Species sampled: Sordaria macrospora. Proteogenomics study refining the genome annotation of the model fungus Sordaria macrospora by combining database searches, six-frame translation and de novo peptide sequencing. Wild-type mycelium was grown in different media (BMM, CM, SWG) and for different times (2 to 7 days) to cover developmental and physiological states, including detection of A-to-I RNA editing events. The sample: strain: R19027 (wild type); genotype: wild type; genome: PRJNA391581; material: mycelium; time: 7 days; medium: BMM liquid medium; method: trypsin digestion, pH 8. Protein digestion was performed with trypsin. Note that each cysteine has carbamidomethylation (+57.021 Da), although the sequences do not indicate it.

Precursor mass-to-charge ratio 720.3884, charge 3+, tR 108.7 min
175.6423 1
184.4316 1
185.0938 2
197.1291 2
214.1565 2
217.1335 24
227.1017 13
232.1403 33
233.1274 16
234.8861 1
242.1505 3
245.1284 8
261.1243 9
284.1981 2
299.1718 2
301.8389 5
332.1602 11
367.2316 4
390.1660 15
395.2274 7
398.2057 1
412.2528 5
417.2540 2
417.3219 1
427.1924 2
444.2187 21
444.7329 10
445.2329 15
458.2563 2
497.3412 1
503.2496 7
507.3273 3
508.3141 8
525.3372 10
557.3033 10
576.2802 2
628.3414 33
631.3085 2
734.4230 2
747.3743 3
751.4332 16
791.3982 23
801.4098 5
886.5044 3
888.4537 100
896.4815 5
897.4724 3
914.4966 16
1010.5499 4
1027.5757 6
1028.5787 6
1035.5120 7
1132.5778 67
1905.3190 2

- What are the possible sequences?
  QLGLLPEYLPFPYALPDGR
Reliability: 0.99

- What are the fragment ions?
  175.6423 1 ?
184.4316 1 ?
185.0938 2 ?
197.1291 2 ?
214.1565 2 a(2)
217.1335 24 PF-CO internal
227.1017 13 PE internal
232.1403 33 y(2)
233.1274 16 PY-CO internal
234.8861 1 ?
242.1505 3 b(2)
245.1284 8 PF internal
261.1243 9 PY internal
284.1981 2 LGL internal
299.1718 2 b(3)
301.8389 5 ?
332.1602 11 PYA internal
367.2316 4 ?
390.1660 15 PEY internal
395.2274 7 b(4)-NH3
398.2057 1 ?
412.2528 5 b(4)
417.2540 2 ?
417.3219 1 ?
427.1924 2 y(4)-NH3
444.2187 21 y(4)
444.7329 10 y(8) 2+
445.2329 15 ?
458.2563 2 ?
497.3412 1 a(5)
503.2496 7 LPEY internal
507.3273 3 b(5)-H2O
508.3141 8 b(5)-NH3
525.3372 10 b(5)
557.3033 10 y(5)
576.2802 2 PFPYA internal
628.3414 33 y(6)
631.3085 2 ?
734.4230 2 ?
747.3743 3 PEYLPF internal
751.4332 16 b(7)
791.3982 23 y(7)
801.4098 5 ?
886.5044 3 a(8)
888.4537 100 y(8)
896.4815 5 b(8)-H2O
897.4724 3 b(8)-NH3
914.4966 16 b(8)
1010.5499 4 b(9)-NH3
1027.5757 6 b(9)
1028.5787 6 b(9) iso1
1035.5120 7 y(9)
1132.5778 67 y(10)
1905.3190 2 ?

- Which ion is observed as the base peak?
  m/z 888.4537 is assigned as y(8), that is, the last 8 residues (PYALPDGR), charge 1+.